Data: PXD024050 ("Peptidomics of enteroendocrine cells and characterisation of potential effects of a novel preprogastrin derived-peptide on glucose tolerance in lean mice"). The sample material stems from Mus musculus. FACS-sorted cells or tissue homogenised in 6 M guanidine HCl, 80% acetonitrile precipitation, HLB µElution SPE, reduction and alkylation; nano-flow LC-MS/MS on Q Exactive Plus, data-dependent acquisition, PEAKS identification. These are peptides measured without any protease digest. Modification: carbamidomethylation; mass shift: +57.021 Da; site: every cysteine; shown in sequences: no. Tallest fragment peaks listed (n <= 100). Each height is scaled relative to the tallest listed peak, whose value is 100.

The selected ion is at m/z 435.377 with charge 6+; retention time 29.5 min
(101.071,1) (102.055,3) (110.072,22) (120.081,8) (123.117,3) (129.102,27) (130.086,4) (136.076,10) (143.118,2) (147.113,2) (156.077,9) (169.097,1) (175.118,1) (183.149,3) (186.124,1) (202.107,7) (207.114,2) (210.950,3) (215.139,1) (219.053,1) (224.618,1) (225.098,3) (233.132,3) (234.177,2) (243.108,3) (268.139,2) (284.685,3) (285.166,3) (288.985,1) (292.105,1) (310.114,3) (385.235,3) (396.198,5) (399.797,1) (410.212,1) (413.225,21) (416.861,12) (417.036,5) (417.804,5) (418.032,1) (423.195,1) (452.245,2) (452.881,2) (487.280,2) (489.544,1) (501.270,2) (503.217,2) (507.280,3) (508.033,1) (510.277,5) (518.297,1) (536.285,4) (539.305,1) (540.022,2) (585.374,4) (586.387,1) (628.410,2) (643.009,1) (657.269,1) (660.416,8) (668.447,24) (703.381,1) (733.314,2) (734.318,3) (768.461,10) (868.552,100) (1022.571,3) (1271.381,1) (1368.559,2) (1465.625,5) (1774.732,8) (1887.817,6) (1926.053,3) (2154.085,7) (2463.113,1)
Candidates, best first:
1. QRQPPLLGDHPAEYGGPHGGYHSH [0.90]
Calculated monoisotopic mass: 2606.2163 Da
Share of listed intensity explained: 30%
Bond coverage: 11 of 23
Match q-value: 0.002
From protein: Heterogeneous nuclear ribonucleoprotein L (Hnrnpl, Q8R081)
Residues: 301-324
Taxon: Mus musculus
Neutral mass: 2606.218 Da
Residues the ladder does not order: Q1-R2, P5-L6, G8-H10, A12-Y14, G15-H18, G19-H22
Marked peaks:
156.077	y1
243.108	y2
657.269	y6
503.217	y10^2+
1368.559	y13
1465.625	y14
733.314	y14^2+
1774.732	y17
1887.817	y18
285.166	b2
413.225	b3
207.114	b3^2+
510.277	b4
225.098	y2-18
268.139	b2-17
396.198	b3-17
703.381	b6-17
101.071	a1
385.235	a3
310.114	internal GDH
423.195	internal LGDH
102.055	E immonium
110.072	H immonium
136.076	Y immonium